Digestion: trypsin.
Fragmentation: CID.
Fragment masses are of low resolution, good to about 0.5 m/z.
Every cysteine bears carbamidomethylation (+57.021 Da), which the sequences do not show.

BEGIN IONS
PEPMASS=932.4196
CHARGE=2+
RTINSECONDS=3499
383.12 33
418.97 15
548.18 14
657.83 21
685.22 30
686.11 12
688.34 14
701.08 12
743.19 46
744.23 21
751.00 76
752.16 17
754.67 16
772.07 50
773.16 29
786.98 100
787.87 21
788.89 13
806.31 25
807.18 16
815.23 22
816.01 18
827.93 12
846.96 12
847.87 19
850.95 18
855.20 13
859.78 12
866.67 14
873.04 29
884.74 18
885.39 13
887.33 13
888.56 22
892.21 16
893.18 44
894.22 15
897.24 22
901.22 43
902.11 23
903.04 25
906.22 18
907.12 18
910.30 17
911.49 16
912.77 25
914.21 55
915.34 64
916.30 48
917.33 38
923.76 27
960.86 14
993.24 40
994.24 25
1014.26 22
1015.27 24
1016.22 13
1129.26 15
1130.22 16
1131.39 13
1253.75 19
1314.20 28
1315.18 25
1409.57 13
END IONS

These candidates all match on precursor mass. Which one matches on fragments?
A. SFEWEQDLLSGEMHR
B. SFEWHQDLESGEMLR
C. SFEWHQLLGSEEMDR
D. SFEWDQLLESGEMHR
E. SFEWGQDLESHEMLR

Option: E; peptide: SFEWGQDLESHEMLR.

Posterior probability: 99%
Annotation: 418.97 y3; 548.18 y4; 657.83 y11(2+); 685.22 y5; 686.11 y5 isotope; 751.00 y12(2+); 772.07 y6; 773.16 y6 isotope; 815.23 y13(2+); 901.22 y7; 902.11 y7 isotope; 1014.26 y8; 1129.26 y9